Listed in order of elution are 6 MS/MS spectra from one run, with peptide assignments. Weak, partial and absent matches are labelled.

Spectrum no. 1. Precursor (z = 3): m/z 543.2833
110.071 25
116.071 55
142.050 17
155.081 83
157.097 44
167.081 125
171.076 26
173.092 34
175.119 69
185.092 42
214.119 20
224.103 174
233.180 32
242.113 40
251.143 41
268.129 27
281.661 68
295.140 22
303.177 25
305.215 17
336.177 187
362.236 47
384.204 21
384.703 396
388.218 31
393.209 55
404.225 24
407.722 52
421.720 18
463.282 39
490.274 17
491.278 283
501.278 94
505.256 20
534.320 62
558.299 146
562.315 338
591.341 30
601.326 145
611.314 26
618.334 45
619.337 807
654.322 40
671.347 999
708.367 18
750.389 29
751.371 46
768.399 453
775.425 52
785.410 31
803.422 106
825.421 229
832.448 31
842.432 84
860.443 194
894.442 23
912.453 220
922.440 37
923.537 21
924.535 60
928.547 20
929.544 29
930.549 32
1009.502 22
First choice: [+304.2071]-GEAGPSGPP[+15.9949]GPTGAR
P(correct): 0.90
Other possibilities: none
Annotated peaks:
110.071 25 ?
116.071 55 ?
142.050 17 ?
155.081 83 internal GP
157.097 44 internal PS-CO
167.081 125 internal PS-H2O
171.076 26 internal P[+15.9949]G
173.092 34 ?
175.119 69 y1
185.092 42 internal PS
214.119 20 ?
224.103 174 internal GPS-H2O
233.180 32 ?
242.113 40 internal GPS
251.143 41 y5++
268.129 27 internal GPP[+15.9949]
281.661 68 ?
295.140 22 ?
303.177 25 y3
305.215 17 whole tag
336.177 187 y7++
362.236 47 b1
384.204 21 ?
384.703 396 y8++
388.218 31 ?
393.209 55 ?
404.225 24 y4
407.722 52 ?
421.720 18 ?
463.282 39 a2
490.274 17 ?
491.278 283 b2
501.278 94 y5
505.256 20 y11++
534.320 62 a3
558.299 146 y6
562.315 338 b3
591.341 30 a4
601.326 145 b4-H2O
611.314 26 ?
618.334 45 ?
619.337 807 b4
654.322 40 y7-NH3
671.347 999 y7
708.367 18 ?
750.389 29 y8-H2O
751.371 46 y8-NH3
768.399 453 y8
775.425 52 a6
785.410 31 b6-H2O
803.422 106 b6
825.421 229 y9
832.448 31 a7
842.432 84 b7-H2O
860.443 194 b7
894.442 23 y10-H2O
912.453 220 y10
922.440 37 ?
923.537 21 ?
924.535 60 ?
928.547 20 ?
929.544 29 ?
930.549 32 ?
1009.502 22 y11

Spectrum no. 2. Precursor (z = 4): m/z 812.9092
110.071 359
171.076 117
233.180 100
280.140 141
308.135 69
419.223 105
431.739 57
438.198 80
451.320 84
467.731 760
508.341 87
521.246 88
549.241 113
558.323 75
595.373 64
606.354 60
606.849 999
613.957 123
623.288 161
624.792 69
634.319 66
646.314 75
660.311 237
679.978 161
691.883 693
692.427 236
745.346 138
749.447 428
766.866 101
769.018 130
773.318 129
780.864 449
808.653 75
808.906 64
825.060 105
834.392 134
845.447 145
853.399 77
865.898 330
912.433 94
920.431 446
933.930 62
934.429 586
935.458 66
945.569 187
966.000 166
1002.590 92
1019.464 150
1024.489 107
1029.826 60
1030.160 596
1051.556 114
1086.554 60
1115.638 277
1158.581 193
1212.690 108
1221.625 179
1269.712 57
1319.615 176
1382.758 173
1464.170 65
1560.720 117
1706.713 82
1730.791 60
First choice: [+304.2071]-GDRGENGSP[+15.9949]GAP[+15.9949]GAP[+15.9949]GHP[+15.9949]GPP[+15.9949]GPVGPSGK[+304.2071]
P(correct): 0.65
Other possibilities: another sequence or form, 0.35
Annotated peaks:
110.071 359 imm. H
171.076 117 ?
233.180 100 ?
280.140 141 ?
308.135 69 internal P[+15.9949]GH
419.223 105 ?
431.739 57 ?
438.198 80 internal P[+15.9949]GPP[+15.9949]G
451.320 84 y1
467.731 760 ?
508.341 87 y2
521.246 88 ?
549.241 113 internal P[+15.9949]GAP[+15.9949]GH
558.323 75 y9++
595.373 64 y3
606.354 60 ?
606.849 999 y10++
613.957 123 ?
623.288 161 ?
624.792 69 ?
634.319 66 ?
646.314 75 ?
660.311 237 ?
679.978 161 ?
691.883 693 y12++
692.427 236 y4
745.346 138 ?
749.447 428 y5
766.866 101 ?
769.018 130 ?
773.318 129 ?
780.864 449 ?
808.653 75 p-NH3++++
808.906 64 p-NH3++++ iso1
825.060 105 ?
834.392 134 ?
845.447 145 y15++
853.399 77 ?
865.898 330 ?
912.433 94 ?
920.431 446 ?
933.930 62 b17++
934.429 586 ?
935.458 66 ?
945.569 187 y7
966.000 166 y18++
1002.590 92 y8
1019.464 150 ?
1024.489 107 ?
1029.826 60 ?
1030.160 596 ?
1051.556 114 ?
1086.554 60 y21++
1115.638 277 y9
1158.581 193 y23++
1212.690 108 y10
1221.625 179 ?
1269.712 57 y11
1319.615 176 ?
1382.758 173 y12
1464.170 65 ?
1560.720 117 ?
1706.713 82 ?
1730.791 60 ?

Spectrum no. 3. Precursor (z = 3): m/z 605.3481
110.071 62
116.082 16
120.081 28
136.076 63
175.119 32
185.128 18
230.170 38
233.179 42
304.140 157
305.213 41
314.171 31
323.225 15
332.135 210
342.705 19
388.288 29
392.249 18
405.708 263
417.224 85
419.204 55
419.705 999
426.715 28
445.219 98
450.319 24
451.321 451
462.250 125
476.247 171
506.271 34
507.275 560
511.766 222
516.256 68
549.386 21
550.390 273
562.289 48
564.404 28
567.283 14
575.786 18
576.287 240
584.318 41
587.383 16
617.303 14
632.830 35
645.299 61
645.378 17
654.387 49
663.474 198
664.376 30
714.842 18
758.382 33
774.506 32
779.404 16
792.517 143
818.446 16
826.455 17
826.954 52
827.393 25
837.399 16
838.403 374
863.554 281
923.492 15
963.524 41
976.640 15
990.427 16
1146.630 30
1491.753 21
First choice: [+304.2071]-SDPD[-18.0106]HLAELVK[+304.2071]
P(correct): 0.85
Other possibilities: another sequence or form, 0.15
Annotated peaks:
110.071 62 imm. H
116.082 16 ?
120.081 28 ?
136.076 63 ?
175.119 32 ?
185.128 18 internal LA
230.170 38 ?
233.179 42 ?
304.140 157 ?
305.213 41 whole tag
314.171 31 internal LAE
323.225 15 ?
332.135 210 internal PD[-18.0106]H
342.705 19 ?
388.288 29 ?
392.249 18 b1
405.708 263 ?
417.224 85 ?
419.204 55 internal D[-18.0106]HLA
419.705 999 b5++
426.715 28 ?
445.219 98 internal PD[-18.0106]HL
450.319 24 ?
451.321 451 y1
462.250 125 ?
476.247 171 b6++
506.271 34 ?
507.275 560 b2
511.766 222 b7++
516.256 68 internal PD[-18.0106]HLA
549.386 21 ?
550.390 273 y2
562.289 48 ?
564.404 28 ?
567.283 14 b8-H2O++
575.786 18 ?
576.287 240 b8++
584.318 41 ?
587.383 16 ?
617.303 14 ?
632.830 35 b9++
645.299 61 internal PD[-18.0106]HLAE
645.378 17 y9-H2O++
654.387 49 y9++
663.474 198 y3
664.376 30 ?
714.842 18 ?
758.382 33 ?
774.506 32 y4-H2O
779.404 16 ?
792.517 143 y4
818.446 16 ?
826.455 17 ?
826.954 52 ?
827.393 25 ?
837.399 16 ?
838.403 374 b5
863.554 281 y5
923.492 15 ?
963.524 41 ?
976.640 15 y6
990.427 16 ?
1146.630 30 ?
1491.753 21 ?

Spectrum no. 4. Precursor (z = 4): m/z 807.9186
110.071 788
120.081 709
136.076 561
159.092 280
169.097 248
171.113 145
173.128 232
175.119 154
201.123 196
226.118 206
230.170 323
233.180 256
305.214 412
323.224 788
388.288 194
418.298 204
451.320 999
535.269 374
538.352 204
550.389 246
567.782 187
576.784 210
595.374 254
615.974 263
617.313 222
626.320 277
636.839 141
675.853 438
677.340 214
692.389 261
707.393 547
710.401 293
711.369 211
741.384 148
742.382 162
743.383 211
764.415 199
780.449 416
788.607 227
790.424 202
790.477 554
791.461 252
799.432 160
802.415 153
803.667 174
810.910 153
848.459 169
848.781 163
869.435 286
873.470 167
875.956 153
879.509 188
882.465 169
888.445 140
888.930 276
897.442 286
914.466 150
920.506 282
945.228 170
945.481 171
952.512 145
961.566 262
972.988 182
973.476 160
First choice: [+304.2071]-LHDEDHTVVASNNGPAFTVEVD[-18.0106]GSK[+304.2071]
P(correct): 0.80
Other possibilities: another sequence or form, 0.20
Annotated peaks:
110.071 788 imm. H
120.081 709 imm. F
136.076 561 ?
159.092 280 ?
169.097 248 ?
171.113 145 ?
173.128 232 ?
175.119 154 ?
201.123 196 ?
226.118 206 internal GPA
230.170 323 ?
233.180 256 ?
305.214 412 whole tag
323.224 788 ?
388.288 194 ?
418.298 204 b1
451.320 999 y1
535.269 374 ?
538.352 204 y2
550.389 246 ?
567.782 187 b7-H2O++
576.784 210 b7++
595.374 254 y3
615.974 263 ?
617.313 222 b8-H2O++
626.320 277 b8++
636.839 141 ?
675.853 438 b9++
677.340 214 ?
692.389 261 y4
707.393 547 ?
710.401 293 ?
711.369 211 b10++
741.384 148 ?
742.382 162 ?
743.383 211 ?
764.415 199 ?
780.449 416 ?
788.607 227 ?
790.424 202 ?
790.477 554 ?
791.461 252 y5
799.432 160 b4
802.415 153 ?
803.667 174 p-NH3++++
810.910 153 ?
848.459 169 ?
848.781 163 ?
869.435 286 ?
873.470 167 ?
875.956 153 ?
879.509 188 ?
882.465 169 ?
888.445 140 b14-H2O++
888.930 276 b14-NH3++
897.442 286 b14++
914.466 150 ?
920.506 282 y6
945.228 170 ?
945.481 171 ?
952.512 145 ?
961.566 262 ?
972.988 182 ?
973.476 160 ?

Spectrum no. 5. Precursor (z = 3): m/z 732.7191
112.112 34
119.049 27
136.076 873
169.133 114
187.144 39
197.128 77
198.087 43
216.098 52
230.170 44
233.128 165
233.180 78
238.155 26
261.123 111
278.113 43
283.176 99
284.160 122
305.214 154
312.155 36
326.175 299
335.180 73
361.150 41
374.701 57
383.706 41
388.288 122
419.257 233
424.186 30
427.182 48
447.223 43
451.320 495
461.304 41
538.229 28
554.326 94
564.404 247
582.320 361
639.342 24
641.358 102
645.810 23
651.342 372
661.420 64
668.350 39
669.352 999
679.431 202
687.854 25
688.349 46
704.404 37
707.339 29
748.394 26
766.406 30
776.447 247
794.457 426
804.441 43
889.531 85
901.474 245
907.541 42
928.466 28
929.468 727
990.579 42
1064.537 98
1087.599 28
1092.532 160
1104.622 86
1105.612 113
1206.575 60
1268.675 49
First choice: [+304.2071]-NYSPYYNT[-18.0106]IDDLK[+304.2071]
P(correct): 0.85
Other possibilities: another sequence or form, 0.15
Annotated peaks:
112.112 34 ?
119.049 27 ?
136.076 873 imm. Y
169.133 114 internal T[-18.0106]I-CO
187.144 39 ?
197.128 77 internal T[-18.0106]I
198.087 43 internal NT[-18.0106]
216.098 52 ?
230.170 44 ?
233.128 165 internal PY-CO
233.180 78 ?
238.155 26 ?
261.123 111 internal PY
278.113 43 internal YN
283.176 99 ?
284.160 122 ?
305.214 154 whole tag
312.155 36 internal T[-18.0106]ID
326.175 299 ?
335.180 73 ?
361.150 41 internal YNT[-18.0106]
374.701 57 ?
383.706 41 ?
388.288 122 ?
419.257 233 b1
424.186 30 internal PYY
427.182 48 internal T[-18.0106]IDD
447.223 43 ?
451.320 495 y1
461.304 41 ?
538.229 28 internal PYYN
554.326 94 a2
564.404 247 y2
582.320 361 b2
639.342 24 ?
641.358 102 a3
645.810 23 ?
651.342 372 b3-H2O
661.420 64 y3-H2O
668.350 39 ?
669.352 999 b3
679.431 202 y3
687.854 25 ?
688.349 46 ?
704.404 37 ?
707.339 29 ?
748.394 26 b4-H2O
766.406 30 b4
776.447 247 y4-H2O
794.457 426 y4
804.441 43 ?
889.531 85 y5-H2O
901.474 245 a5
907.541 42 y5
928.466 28 ?
929.468 727 b5
990.579 42 y6
1064.537 98 a6
1087.599 28 y7-NH3
1092.532 160 b6
1104.622 86 y7
1105.612 113 ?
1206.575 60 b7
1268.675 49 ?

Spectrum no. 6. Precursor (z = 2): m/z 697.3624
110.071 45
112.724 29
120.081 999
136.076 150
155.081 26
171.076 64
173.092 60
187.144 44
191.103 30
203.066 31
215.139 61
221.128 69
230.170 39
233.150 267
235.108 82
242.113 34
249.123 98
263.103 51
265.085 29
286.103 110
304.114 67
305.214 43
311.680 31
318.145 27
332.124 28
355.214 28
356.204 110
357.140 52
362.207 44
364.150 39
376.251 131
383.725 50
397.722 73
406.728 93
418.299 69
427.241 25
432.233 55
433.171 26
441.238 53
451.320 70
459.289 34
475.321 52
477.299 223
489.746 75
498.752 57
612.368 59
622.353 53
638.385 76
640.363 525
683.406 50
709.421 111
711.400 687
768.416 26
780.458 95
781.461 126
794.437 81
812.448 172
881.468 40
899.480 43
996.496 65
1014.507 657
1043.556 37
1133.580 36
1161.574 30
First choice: [+304.2071]-ATYATSDFTL
P(correct): 0.99
Other possibilities: none
Annotated peaks:
110.071 45 ?
112.724 29 ?
120.081 999 imm. F
136.076 150 imm. Y
155.081 26 internal AT-H2O
171.076 64 ?
173.092 60 internal AT
187.144 44 ?
191.103 30 ?
203.066 31 internal SD
215.139 61 y2-H2O
221.128 69 internal FT-CO
230.170 39 ?
233.150 267 y2
235.108 82 internal YA
242.113 34 ?
249.123 98 internal FT
263.103 51 internal DF
265.085 29 ?
286.103 110 internal TSD-H2O
304.114 67 internal TSD
305.214 43 whole tag
311.680 31 ?
318.145 27 ?
332.124 28 ?
355.214 28 ?
356.204 110 ?
357.140 52 ?
362.207 44 y3-H2O
364.150 39 internal DFT
376.251 131 b1
383.725 50 ?
397.722 73 ?
406.728 93 ?
418.299 69 ?
427.241 25 ?
432.233 55 ?
433.171 26 ?
441.238 53 ?
451.320 70 ?
459.289 34 b2-H2O
475.321 52 ?
477.299 223 b2
489.746 75 ?
498.752 57 ?
612.368 59 a3
622.353 53 b3-H2O
638.385 76 ?
640.363 525 b3
683.406 50 a4
709.421 111 ?
711.400 687 b4
768.416 26 ?
780.458 95 ?
781.461 126 ?
794.437 81 b5-H2O
812.448 172 b5
881.468 40 b6-H2O
899.480 43 b6
996.496 65 b7-H2O
1014.507 657 b7
1043.556 37 ?
1133.580 36 a8
1161.574 30 b8

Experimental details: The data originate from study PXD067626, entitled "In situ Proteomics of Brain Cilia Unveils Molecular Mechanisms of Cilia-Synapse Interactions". Sampled organism(s): Mus musculus. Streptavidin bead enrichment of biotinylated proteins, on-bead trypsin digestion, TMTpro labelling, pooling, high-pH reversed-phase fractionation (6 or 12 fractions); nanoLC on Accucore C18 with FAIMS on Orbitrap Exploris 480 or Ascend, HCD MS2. Peptides were produced with trypsin as the protease. The method of fragmentation was HCD.